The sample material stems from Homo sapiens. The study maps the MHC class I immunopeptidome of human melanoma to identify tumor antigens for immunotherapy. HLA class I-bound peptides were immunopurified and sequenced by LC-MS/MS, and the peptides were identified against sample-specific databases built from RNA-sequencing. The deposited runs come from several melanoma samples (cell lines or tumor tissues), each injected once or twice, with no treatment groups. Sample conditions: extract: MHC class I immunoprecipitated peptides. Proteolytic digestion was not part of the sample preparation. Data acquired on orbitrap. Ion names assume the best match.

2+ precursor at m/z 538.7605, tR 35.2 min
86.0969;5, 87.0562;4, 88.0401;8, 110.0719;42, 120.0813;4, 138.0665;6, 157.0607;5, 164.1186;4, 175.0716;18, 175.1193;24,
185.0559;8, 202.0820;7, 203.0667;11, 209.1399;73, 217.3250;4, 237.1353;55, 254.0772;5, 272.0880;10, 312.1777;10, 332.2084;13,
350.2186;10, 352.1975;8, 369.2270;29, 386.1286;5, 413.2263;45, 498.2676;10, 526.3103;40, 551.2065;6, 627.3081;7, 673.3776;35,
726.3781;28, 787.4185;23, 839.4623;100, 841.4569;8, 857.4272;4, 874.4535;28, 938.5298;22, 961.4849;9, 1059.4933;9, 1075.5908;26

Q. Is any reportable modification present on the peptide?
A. Modifications to report: none.

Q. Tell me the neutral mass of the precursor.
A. The calculation (m/z − 1.00728) × 2 returns 1075.506 Da.

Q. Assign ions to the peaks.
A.
- 86.0969: immonium L/I
- 87.0562: immonium N
- 88.0401: a1
- 110.0719: immonium H
- 120.0813: immonium F
- 175.0716: a2
- 175.1193: y1
- 185.0559: b2-H2O
- 202.0820: internal-SN
- 203.0667: b2
- 272.0880: b3-H2O
- 312.1777: y2
- 352.1975: internal-ITH
- 386.1286: b4-H2O
- 413.2263: y3
- 526.3103: y4
- 551.2065: b5
- 673.3776: y5
- 787.4185: y6
- 857.4272: y7-NH3
- 874.4535: y7
- 961.4849: y8

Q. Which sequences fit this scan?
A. DSSNFITHR
Match confidence: 99%
Apparently also in the isolation window: HVIVEEPPR (2+), giving b2 237.1353, b3 350.2186, y3 369.2270, y4 498.2676, y5 627.3081, y6 726.3781, y7 839.4623, y8 938.5298